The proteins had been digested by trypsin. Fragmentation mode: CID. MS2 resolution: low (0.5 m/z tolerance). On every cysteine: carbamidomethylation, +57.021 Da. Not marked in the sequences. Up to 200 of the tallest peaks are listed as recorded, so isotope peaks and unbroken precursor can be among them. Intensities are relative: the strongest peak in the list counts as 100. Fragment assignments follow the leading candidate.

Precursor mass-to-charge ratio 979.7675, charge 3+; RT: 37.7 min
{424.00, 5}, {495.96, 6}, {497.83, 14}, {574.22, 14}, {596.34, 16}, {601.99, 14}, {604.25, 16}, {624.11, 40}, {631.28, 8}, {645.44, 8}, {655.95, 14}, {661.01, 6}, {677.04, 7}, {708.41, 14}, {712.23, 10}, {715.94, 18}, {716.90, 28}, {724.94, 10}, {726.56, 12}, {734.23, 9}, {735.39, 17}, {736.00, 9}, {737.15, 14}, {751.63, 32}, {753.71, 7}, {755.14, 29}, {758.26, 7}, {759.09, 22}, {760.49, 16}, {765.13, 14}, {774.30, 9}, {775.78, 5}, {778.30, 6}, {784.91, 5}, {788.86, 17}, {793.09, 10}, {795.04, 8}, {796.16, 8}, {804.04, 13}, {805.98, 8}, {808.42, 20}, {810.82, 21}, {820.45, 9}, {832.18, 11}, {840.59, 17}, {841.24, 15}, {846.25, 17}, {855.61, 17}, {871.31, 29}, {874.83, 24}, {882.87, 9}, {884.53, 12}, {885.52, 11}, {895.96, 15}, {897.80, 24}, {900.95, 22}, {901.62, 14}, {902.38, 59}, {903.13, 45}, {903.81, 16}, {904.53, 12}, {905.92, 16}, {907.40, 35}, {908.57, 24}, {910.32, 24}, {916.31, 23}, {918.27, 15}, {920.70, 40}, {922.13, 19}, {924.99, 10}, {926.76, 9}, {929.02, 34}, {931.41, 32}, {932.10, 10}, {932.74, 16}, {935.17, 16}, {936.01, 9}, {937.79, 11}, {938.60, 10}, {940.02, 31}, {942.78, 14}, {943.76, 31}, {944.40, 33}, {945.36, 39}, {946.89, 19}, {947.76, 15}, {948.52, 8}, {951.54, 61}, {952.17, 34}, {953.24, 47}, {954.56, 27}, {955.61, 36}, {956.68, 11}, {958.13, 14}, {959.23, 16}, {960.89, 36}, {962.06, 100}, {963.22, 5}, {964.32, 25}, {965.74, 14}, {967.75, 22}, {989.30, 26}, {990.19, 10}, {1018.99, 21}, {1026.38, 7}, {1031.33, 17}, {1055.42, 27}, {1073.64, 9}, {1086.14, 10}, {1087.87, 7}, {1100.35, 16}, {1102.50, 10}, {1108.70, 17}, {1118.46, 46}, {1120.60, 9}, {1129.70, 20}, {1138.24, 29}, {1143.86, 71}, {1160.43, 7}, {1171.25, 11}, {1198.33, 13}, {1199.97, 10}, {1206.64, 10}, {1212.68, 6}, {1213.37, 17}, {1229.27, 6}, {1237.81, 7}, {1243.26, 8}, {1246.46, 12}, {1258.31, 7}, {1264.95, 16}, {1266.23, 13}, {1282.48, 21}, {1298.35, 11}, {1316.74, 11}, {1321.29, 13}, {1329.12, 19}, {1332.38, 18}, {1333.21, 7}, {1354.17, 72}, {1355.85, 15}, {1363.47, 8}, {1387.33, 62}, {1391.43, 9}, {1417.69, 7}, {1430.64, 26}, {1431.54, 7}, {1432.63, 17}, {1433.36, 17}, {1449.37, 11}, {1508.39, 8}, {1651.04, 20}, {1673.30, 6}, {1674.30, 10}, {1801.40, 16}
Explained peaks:
y6	631.28
y7 +E	760.49
y9 +AA	902.38
y10 +S	989.30
y11 +E	1118.46
y14 +PSQ	1430.64
y14++	715.94
y16++ +QG	808.42
y18++ +QG	900.95
y23++	1143.86
y24++ +H	1212.68
y26++ +PW	1354.17
y26+++	903.13
b6	708.41
b17++	910.32
b13-H2O	1432.63
b27-H2O++	1387.33
y12 or b24++	1246.46
y10 isotope	990.19
y14 isotope	1431.54
Plausible peptides:
* ETPWHGQ[Deamidated]GQDQGQGPSQESAAEQGAVEK: 0.30
* ETPWHGQGQ[Deamidated]DQGQGPSQESAAEQGAVEK: 0.30
* ETPWHGQGQDQ[Deamidated]GQGPSQESAAEQGAVEK: 0.15
* ETPWHGQGQDQGQ[Deamidated]GPSQESAAEQGAVEK: 0.10
Neutral mass: 2936.281 Da